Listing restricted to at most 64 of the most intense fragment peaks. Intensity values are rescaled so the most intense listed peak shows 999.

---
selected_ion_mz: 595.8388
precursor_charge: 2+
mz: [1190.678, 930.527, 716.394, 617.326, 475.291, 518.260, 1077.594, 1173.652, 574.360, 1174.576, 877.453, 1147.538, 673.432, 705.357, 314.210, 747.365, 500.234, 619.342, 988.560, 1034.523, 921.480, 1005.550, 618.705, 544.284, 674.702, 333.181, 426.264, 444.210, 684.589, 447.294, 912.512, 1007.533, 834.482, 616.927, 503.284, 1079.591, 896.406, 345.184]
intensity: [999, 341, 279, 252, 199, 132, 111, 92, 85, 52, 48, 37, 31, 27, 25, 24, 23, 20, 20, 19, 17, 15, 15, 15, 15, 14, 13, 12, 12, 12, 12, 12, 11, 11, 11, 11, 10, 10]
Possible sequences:
1. LFK(hib)VVGQEGK - 0.90
Elemental formula: C55H91N13O16
Share of listed intensity explained: 82%
Cleavages seen: 6 of 9
Measured neutral mass: 1189.663 Da
Stretches of unproven order: G6-Q7, E8-K10
Peaks accounted for: 333.18 (y3) | 518.26 (y5) | 617.33 (y6) | 716.39 (y7) | 930.53 (y8) | 1077.59 (y9) | 475.29 (b3) | 574.36 (b4) | 673.43 (b5) | 444.21 (y4-17) | 912.51 (y8-18) | 447.29 (a3) | 1190.68 (p) | 314.21 (int K(hib)V)

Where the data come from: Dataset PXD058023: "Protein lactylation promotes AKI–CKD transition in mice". Derived from Mus musculus. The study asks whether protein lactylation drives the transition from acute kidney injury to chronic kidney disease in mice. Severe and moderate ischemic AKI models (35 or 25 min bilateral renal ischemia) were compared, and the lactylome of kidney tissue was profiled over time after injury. Conditions of this sample: material: kidney. Protease used: trypsin. The data come from timsTOF Pro. These are deconvoluted peaks, so an ion of higher charge, the precursor included, can appear at its 1+ m/z.